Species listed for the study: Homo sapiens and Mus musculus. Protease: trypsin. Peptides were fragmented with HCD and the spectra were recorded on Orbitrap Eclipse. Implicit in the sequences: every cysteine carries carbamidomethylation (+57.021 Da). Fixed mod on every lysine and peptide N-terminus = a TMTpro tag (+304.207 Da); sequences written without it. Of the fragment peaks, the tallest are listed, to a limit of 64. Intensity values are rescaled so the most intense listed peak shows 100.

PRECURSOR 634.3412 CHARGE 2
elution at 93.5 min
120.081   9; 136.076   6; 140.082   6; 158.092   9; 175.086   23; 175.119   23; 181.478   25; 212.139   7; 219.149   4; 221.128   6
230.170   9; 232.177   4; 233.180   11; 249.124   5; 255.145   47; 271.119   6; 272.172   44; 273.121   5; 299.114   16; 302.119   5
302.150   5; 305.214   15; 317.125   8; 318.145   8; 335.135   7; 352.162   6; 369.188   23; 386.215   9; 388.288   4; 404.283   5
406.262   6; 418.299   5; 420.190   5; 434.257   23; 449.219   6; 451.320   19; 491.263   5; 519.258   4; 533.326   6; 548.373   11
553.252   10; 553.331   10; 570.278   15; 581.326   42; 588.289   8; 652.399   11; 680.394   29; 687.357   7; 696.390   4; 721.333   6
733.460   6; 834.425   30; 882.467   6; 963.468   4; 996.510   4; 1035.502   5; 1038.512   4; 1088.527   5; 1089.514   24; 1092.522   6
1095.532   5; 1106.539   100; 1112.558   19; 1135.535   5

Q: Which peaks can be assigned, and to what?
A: 175.119 = y1+ +R; 272.172 = y2+ +P; 386.215 = y3+ +N; 588.289 = y4+ +W(ox); 687.357 = y5+ +V; 834.425 = y6+ +F; 434.257 = b1+ +E; 581.326 = b2+ +F; 680.394 = b3+ +V; 882.467 = b4+ +W(ox); 996.510 = b5+ +N; 158.092 = y1-NH3+; 255.145 = y2-NH3+; 369.188 = y3-NH3+; 570.278 = y4-H2O+; 406.262 = a1+; 553.331 = a2+; 652.399 = a3+; 302.150 = internal VW(ox); 317.125 = internal W(ox)N; 449.219 = internal FVW(ox); 120.081 = immonium F; 305.214 = cleaved tag

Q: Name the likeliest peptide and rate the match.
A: EFVW(ox)NPR (confidence 90%)

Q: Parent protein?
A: Sodium/potassium-transporting ATPase subunit beta-2 (ATP1B2, P14415, Homo sapiens), residues 19 to 25; it is shared, with other genes numbering 1.